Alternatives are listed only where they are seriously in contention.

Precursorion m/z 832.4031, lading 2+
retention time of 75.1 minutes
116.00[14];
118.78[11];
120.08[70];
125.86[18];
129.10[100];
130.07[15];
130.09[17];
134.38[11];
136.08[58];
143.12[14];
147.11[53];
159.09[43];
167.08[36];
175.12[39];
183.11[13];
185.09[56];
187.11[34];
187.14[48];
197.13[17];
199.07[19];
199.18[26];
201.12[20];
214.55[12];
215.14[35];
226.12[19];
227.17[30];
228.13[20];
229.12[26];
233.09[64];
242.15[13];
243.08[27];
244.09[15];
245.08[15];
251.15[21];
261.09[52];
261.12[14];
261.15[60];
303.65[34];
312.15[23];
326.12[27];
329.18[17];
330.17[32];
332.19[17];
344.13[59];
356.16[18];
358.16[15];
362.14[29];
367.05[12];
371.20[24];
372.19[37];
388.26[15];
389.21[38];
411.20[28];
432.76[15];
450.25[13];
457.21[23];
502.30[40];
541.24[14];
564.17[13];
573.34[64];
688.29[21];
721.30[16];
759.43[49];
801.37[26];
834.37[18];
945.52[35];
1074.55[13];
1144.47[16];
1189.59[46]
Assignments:
y1 147.11
y2 261.15
y3 389.21
y4 502.30
y5 573.34
y6 759.43
y7 945.52
y8 1074.55
y9 1189.59
b2 261.09
b3 362.14
y1-H2O 129.10
y1-NH3 130.09
y3-H2O 371.20
y3-NH3 372.19
b2-H2O 243.08
b3-H2O 344.13
b4-H2O 457.21
a2 233.09
int(TLD-H2O) 312.15
int(TLD) 330.17
int(LDE) 358.16
imm. W 159.09
ID: EMTLDEWK(+58.01)AIQNK
How sure: 75%
Competing matches: anything else (prob. 25%)

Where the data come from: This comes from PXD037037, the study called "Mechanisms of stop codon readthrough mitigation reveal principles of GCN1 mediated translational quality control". Organisms in this study: Caenorhabditis elegans and Homo sapiens. Proteins were subjected to digestion with trypsin. Instrument and fragmentation method: Q Exactive HF, HCD.